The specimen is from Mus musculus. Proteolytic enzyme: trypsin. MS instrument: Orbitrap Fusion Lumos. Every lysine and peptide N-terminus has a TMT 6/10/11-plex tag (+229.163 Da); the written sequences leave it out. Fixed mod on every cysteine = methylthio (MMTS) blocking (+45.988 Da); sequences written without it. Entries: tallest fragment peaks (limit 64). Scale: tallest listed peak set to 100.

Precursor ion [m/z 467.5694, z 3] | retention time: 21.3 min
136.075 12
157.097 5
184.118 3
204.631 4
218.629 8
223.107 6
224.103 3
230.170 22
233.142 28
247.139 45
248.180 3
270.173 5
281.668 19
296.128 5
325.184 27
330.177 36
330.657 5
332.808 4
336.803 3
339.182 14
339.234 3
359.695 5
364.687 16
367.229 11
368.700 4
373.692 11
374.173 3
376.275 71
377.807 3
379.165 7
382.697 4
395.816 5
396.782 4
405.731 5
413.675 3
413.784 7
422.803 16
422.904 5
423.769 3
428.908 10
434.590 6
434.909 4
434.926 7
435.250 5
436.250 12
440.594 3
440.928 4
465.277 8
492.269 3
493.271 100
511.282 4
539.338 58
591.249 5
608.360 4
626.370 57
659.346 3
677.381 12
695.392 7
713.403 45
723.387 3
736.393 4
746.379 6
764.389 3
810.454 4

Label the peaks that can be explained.
Imm-Y at 136.075, b1 2+ at 184.118, b2-H3PO4 2+ at 218.629, whole tag at 230.170, b3-H3PO4 2+ at 247.139, y2 2+ at 270.173, b3 2+ at 296.128, b5-H3PO4 2+ at 339.182, a1 at 339.234, b1 at 367.229, y1 at 376.275, b5-H2O 2+ at 379.165, b6-H3PO4 2+ at 382.697, y5 2+ at 405.731, p-H3PO4 3+ at 434.909, b2-H3PO4 at 436.250, b3-H3PO4 at 493.271, y2 at 539.338, b3 at 591.249, y3-H2O at 608.360, y3 at 626.370, y4-H2O at 695.392, y4 at 713.403, b6-H3PO4 at 764.389, y5 at 810.454

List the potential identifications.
{"HS[Phospho]GPSSYK": "99%"}

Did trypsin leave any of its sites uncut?
There are none.

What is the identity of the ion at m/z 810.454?
The peak at m/z 810.454 belongs to y5, i.e. the last 5 residues (PSSYK), charge 1+.